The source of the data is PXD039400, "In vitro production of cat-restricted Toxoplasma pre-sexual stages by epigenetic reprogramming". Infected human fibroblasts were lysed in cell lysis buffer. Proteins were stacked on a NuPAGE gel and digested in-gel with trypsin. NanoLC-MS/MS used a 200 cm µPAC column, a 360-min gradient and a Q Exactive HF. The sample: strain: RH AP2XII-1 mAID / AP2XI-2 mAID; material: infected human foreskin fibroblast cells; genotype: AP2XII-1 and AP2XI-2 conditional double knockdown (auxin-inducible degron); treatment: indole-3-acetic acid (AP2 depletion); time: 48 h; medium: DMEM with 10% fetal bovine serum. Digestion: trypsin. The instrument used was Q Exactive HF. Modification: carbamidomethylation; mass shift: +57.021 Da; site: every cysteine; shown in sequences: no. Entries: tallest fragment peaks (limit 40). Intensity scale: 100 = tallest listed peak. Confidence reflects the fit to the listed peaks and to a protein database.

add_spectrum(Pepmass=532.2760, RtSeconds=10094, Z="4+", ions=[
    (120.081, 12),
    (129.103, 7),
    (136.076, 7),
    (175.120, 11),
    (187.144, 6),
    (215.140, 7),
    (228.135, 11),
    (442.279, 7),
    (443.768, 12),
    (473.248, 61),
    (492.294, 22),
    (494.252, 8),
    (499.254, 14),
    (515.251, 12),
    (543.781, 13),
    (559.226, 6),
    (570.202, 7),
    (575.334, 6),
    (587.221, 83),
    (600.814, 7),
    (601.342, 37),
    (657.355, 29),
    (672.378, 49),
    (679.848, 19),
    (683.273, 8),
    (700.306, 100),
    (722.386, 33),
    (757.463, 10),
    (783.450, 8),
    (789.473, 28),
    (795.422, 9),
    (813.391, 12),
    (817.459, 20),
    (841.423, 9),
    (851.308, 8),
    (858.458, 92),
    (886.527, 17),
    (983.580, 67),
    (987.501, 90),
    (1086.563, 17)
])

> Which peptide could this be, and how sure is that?
1. HGYDNLLLNVEWAKPSNR (prob. 99%)

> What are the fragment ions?
  136.076 imm Y
  175.120 y1
  228.135 internal NL
  473.248 y4
  494.252 y8++
  543.781 y9++
  559.226 a5
  570.202 b5-NH3
  587.221 b5
  600.814 y10++
  601.342 y5
  657.355 y11++
  672.378 y6
  683.273 b6-NH3
  700.306 b6
  813.391 b7
  841.423 y7-NH3
  858.458 y7
  987.501 y8
  1086.563 y9
Apparently also in the isolation window: LEGSLLPPPHIPGIR, charge 3, m/z 532.65; its peaks: y4 442.279, y7 789.473, y8 886.527, y9 983.580